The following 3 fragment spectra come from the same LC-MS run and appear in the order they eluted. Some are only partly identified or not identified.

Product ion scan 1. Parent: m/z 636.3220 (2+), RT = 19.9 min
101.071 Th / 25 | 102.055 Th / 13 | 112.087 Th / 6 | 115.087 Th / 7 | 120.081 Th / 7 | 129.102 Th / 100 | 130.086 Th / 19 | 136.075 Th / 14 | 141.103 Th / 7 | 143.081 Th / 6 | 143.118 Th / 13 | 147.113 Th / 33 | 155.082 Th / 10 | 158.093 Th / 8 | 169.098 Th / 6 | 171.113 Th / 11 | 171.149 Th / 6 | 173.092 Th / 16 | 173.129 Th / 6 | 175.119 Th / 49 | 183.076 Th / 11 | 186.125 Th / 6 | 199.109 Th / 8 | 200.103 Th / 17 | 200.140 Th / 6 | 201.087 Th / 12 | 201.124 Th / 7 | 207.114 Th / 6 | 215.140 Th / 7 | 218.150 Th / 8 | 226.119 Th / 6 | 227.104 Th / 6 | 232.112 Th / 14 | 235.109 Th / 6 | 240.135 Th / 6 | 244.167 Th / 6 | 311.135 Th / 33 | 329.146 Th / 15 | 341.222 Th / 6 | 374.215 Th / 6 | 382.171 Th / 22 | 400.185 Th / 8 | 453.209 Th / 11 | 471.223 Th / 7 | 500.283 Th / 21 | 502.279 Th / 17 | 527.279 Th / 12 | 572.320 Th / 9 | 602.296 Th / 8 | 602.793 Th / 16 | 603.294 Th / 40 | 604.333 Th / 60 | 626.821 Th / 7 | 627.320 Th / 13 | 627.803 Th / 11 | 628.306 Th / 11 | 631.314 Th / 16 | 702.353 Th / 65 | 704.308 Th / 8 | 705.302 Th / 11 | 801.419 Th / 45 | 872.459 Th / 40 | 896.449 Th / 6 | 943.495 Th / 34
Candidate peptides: {"Q[+0.9840]AQAAVAEQAQR": "95%"}
Monoisotopic mass: 1270.6266 Da
Backbone bonds with an ion: 9 of 11
Assignments: [(702.35, "y6"), (175.12, "y1"), (801.42, "y7"), (872.46, "y8"), (943.50, "y9"), (311.14, "b3-H2O"), (101.07, "Imm-Q"), (382.17, "b4-H2O"), (200.10, "int AQ"), (502.28, "y4"), (173.09, "a2"), (631.31, "y5"), (329.15, "b3"), (143.12, "int AV-CO"), (102.06, "a1"), (627.32, "prec-H2O++"), (201.09, "b2"), (527.28, "y10-H2O++"), (453.21, "b5-H2O"), (628.31, "prec-NH3++ M+1"), (183.08, "b2-H2O"), (171.11, "int AV"), (627.80, "prec-NH3++"), (158.09, "y1-NH3"), (400.19, "b4"), (471.22, "b5"), (115.09, "int AA-CO"), (112.09, "Imm-R-NH3"), (374.22, "y3"), (143.08, "int AA")]

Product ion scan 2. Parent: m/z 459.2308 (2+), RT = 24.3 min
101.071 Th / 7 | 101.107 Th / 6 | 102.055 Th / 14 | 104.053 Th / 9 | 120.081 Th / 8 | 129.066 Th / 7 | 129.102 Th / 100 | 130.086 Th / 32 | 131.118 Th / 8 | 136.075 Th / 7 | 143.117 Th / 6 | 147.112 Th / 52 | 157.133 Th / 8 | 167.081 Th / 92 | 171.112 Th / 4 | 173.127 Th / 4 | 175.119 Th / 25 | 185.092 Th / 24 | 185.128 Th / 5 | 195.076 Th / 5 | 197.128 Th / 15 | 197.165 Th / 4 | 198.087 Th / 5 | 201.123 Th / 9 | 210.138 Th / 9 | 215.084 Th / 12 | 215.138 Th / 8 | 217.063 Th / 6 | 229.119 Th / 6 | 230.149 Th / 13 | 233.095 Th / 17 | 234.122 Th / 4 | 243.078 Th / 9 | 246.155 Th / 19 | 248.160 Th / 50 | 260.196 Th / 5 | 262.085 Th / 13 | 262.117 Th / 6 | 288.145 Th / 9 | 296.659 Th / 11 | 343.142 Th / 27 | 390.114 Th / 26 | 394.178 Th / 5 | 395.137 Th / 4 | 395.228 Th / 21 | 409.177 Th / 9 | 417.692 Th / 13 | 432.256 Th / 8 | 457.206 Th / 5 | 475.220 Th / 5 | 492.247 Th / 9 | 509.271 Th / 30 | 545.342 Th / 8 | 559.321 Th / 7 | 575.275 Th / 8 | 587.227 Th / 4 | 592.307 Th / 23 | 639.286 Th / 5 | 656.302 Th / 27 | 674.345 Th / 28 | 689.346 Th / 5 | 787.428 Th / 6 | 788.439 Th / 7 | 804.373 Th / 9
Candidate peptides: {"IDALNEN[+0.9840]K": "30%", "IDALN[+0.9840]ENK": "10%"}
Localization is not certain.
Assignments for the first candidate: [(129.10, "y1-H2O"), (147.11, "y1"), (130.09, "y1-NH3"), (509.27, "b5-H2O"), (395.23, "b4-H2O"), (102.06, "Imm-E"), (201.12, "a2"), (804.37, "y7"), (229.12, "b2"), (101.11, "Imm-K"), (689.35, "y6"), (394.18, "y7-NH3++"), (639.29, "b6-NH3")]

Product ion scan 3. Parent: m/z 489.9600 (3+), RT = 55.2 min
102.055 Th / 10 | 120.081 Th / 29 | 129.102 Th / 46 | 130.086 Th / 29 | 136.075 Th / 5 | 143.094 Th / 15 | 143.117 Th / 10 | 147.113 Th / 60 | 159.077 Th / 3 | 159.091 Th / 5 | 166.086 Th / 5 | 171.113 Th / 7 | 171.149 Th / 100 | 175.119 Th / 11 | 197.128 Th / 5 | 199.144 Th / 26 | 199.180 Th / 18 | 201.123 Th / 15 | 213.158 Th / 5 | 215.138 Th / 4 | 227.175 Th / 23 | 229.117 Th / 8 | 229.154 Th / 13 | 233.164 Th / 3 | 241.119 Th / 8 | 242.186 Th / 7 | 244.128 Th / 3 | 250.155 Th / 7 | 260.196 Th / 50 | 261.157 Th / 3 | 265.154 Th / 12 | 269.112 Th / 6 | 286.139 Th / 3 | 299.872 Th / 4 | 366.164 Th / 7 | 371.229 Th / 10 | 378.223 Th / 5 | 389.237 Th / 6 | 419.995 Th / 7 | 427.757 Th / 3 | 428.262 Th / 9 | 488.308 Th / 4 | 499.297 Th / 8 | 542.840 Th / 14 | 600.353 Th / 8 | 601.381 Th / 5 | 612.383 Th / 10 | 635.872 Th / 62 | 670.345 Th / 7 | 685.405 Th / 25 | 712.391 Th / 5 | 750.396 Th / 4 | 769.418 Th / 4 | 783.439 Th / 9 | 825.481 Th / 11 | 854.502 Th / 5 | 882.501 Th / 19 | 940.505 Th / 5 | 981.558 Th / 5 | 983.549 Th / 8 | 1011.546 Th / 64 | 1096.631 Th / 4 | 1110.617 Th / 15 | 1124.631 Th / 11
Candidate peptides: {"TGAAQAVALVLPDLK as its M+1 isotope": "60%"}
Assignments: [(147.11, "y1"), (260.20, "y2"), (129.10, "y1-H2O"), (130.09, "y1-NH3"), (882.50, "b10"), (783.44, "b9"), (670.35, "b8"), (242.19, "y2-H2O"), (854.50, "a10"), (159.08, "b2")]

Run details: Recorded for this sample: organism: Homo sapiens; material: dental calculus; extract: EDTA demineralization, FASP tryptic digest. The proteins had been digested by trypsin. The mass spectrometer was Q Exactive HF.